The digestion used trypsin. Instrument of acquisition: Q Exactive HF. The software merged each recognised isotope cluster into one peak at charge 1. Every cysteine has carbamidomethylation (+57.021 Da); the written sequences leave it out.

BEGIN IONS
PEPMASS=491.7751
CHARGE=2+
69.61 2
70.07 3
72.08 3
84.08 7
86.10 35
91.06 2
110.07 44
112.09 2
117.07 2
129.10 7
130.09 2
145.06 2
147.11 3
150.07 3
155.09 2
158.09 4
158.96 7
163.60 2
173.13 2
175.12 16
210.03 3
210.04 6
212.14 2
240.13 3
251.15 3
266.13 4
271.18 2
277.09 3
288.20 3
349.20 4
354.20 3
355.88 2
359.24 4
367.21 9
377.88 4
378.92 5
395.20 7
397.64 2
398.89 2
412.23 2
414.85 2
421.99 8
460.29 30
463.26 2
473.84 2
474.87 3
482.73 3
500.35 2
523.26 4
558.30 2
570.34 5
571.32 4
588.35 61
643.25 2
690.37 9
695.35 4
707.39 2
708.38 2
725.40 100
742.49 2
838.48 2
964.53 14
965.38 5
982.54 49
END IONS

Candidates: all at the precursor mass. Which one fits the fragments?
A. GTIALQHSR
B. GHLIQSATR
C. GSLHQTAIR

The peptide is GSLHQTAIR (C). The counts of b and y ions that match are 2 for A, 4 for B and 12 for C.

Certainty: very strong
Interpreted peaks: Imm-L/I at 86.10, Imm-H at 110.07, Imm-R-NH3 at 112.09, a2 at 117.07, b2 at 145.06, y1-NH3 at 158.09, y1 at 175.12, b3-H2O at 240.13, internal LH at 251.15, internal HQ at 266.13, y2-NH3 at 271.18, y2 at 288.20, y6-H2O 2+ at 354.20, y3 at 359.24, a4 at 367.21, b4 at 395.20, y4 at 460.29, y8 2+ at 463.26, b5 at 523.26, y5-H2O at 570.34, y5-NH3 at 571.32, y5 at 588.35, b7 at 695.35, y6-H2O at 707.39, y6-NH3 at 708.38, y6 at 725.40, y7 at 838.48, parent at 982.54